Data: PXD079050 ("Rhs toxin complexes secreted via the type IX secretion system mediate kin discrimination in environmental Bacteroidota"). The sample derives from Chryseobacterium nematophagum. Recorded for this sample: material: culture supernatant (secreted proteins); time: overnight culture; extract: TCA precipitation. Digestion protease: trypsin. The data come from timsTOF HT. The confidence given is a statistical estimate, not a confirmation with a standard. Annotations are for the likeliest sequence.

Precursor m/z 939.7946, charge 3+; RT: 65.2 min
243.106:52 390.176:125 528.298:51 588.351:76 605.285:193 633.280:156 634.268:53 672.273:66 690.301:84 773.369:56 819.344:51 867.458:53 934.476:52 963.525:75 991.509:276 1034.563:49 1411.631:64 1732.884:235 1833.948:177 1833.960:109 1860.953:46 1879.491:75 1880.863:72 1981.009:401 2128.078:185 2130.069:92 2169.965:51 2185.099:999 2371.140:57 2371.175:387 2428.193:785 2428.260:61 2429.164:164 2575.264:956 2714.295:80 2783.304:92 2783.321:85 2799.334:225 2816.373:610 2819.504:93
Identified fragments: 588.351 is y5; 963.525 is y8 +FEV; 1034.563 is y9 +A; 1732.884 is y16; 1833.948 is y17 +T; 1981.009 is y18 +F; 2128.078 is y19 +F; 2185.099 is y20 +G; 2371.175 is y21 +W; 2428.193 is y22 +G; 2575.264 is y23 +F; 243.106 is b2 +NQ; 390.176 is b3 +F; 633.280 is b5 +GW; 690.301 is b6 +G; 605.285 is a5
Sequence: NQFGWGFFTPSSALENAFEVGDIRK
Probability correct: 90%
Formula: C130H185N33O38 | Calculated mass: 2816.3558 Da | Error: +2.2 ppm | Protein: RagB/SusD family nutrient uptake outer membrane protein (D1632_13010, A0A3M7L919) | Species: Chryseobacterium nematophagum